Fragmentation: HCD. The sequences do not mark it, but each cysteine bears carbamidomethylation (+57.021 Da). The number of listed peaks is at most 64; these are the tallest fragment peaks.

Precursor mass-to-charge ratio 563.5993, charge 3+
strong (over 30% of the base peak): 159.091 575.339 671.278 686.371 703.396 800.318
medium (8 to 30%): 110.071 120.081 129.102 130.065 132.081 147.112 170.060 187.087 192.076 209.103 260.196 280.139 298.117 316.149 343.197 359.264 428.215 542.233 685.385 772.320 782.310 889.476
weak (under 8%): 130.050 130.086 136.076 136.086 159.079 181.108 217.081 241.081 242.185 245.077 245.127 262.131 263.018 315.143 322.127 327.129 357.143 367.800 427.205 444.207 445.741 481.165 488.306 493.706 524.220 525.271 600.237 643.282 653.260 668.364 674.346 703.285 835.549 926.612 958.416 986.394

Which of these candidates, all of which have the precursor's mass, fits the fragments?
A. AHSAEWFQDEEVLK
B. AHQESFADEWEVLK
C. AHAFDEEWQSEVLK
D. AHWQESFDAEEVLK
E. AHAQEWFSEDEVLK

C. Count the b and y ions that match: 5 for A, 5 for B, 15 for C, 5 for D and 6 for E.

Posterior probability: 0.99
Explained peaks:
110.071: Imm-H
120.081: Imm-F
129.102: y1-H2O
130.086: y1-NH3
147.112: y1
159.091: Imm-W
181.108: a2
209.103: b2
217.081: internal SE
242.185: y2-H2O
245.077: internal DE
260.196: y2
262.131: b3-H2O
280.139: b3
315.143: internal WQ
316.149: internal SEV
343.197: y6-H2O 2+
359.264: y3
427.205: b4
444.207: internal QSEV
488.306: y4
493.706: b8 2+
524.220: b5-H2O
542.233: b5
575.339: y5
643.282: a6
653.260: b6-H2O
671.278: b6
685.385: y6-H2O
686.371: y6-NH3
703.396: y6
772.320: a7
782.310: b7-H2O
800.318: b7
889.476: y7
986.394: b8